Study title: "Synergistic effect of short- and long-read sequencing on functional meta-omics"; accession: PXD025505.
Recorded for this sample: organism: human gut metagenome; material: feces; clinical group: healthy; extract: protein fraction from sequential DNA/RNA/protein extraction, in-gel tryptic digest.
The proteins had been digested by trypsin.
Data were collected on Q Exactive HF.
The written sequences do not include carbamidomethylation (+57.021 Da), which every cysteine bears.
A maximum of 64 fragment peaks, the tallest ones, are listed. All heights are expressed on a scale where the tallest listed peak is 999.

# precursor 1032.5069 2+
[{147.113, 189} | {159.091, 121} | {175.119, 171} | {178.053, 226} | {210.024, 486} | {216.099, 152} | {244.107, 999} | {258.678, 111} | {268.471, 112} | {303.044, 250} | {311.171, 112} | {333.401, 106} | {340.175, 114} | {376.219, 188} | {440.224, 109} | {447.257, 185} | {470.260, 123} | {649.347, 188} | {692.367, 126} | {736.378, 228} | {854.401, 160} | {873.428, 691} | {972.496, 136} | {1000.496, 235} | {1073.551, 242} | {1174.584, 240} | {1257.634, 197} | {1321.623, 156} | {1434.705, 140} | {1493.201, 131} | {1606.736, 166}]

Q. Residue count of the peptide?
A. It has 19 residues.

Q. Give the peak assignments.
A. 147.113 [y1+]; 376.219 [y3+]; 447.257 [y4+]; 649.347 [y6+]; 736.378 [y7+]; 873.428 [y8+]; 972.496 [y9+]; 1073.551 [y10+]; 1174.584 [y11+]; 1321.623 [y12+]; 1434.705 [y13+]; 1606.736 [y15+]; 854.401 [y16++]; 244.107 [b2+]; 1257.634 [y12-CH4SO+]; 440.224 [b4-H2O+]; 1000.496 [parent-CH4SO++]; 159.091 [imm W]

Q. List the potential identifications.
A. WGITDGLM[+15.9949]TTVHSTTATQK
ID confidence: firm, 99%

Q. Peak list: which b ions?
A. b2.

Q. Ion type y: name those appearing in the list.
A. y1, y3, y4, y6, y7, y8, y9, y10, y11, y12, y13, y15 and y16.

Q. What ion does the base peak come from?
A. Peak m/z 244.107 -> b2+: the first 2 residues (WG), charge 1+.